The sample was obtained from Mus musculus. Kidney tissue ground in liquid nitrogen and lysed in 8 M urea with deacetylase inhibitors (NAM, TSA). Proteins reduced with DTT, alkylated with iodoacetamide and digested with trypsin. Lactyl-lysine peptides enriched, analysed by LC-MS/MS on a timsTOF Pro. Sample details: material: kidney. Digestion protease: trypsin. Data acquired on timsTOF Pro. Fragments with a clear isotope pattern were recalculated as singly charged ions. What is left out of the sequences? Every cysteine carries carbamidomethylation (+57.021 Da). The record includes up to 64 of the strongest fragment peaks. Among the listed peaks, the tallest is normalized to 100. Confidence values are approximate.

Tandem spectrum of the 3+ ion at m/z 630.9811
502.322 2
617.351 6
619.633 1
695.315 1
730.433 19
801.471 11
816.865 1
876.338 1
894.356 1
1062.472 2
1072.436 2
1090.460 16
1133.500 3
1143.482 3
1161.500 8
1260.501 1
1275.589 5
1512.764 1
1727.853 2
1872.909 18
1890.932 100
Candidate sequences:
1. YSQHDMNK(+86.04)ALDLELK (0.90)
Formula: C82H131N21O28S
Calculated mass: 1889.9193 Da
Backbone bonds with an ion: 7 of 14
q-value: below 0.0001
Measured neutral mass: 1889.921 Da
Fragment assignments:
502.322	y4
617.351	y5
695.315	b11^2+
730.433	y6
801.471	y7
876.338	b7
1062.472	a8
1072.436	b8-H2O
1090.460	b8
1133.500	a9
1143.482	b9-H2O
1161.500	b9
1512.764	y12
1727.853	y14
1890.932	precursor